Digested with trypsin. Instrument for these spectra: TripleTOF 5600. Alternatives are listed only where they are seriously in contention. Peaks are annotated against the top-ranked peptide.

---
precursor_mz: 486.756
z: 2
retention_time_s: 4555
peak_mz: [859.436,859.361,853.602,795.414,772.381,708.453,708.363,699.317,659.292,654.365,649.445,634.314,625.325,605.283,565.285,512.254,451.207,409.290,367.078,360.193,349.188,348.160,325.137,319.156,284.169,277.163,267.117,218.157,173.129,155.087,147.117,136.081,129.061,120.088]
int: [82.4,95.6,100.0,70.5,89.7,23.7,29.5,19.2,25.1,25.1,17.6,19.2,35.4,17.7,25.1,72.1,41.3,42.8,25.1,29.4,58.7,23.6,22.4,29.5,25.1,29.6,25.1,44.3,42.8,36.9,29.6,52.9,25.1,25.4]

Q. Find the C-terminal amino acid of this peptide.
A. K (lysine).

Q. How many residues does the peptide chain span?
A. The peptide has 8 residues.

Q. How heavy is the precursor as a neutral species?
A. 971.497 Da, i.e. (m/z − 1.00728) × 2.

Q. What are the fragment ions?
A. 147.117 = y1, 173.129 = a2, 218.157 = y2, 348.160 = b3, 349.188 = y3, 512.254 = y4, 625.325 = y5, 772.381 = y6, 795.414 = y7-CH4SO, 859.436 = y7

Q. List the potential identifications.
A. ISM(+15.99)LYMAK
Estimated confidence: 0.99

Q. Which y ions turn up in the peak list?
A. y1, y2, y3, y4, y5, y6 and y7.

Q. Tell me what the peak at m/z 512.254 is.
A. The peak at m/z 512.254 is y4: the last 4 residues (YMAK), charge 1+.

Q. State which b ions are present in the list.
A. b3.

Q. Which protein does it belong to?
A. Shootin-1 (Shtn1, Q8K2Q9), residues 100 to 107.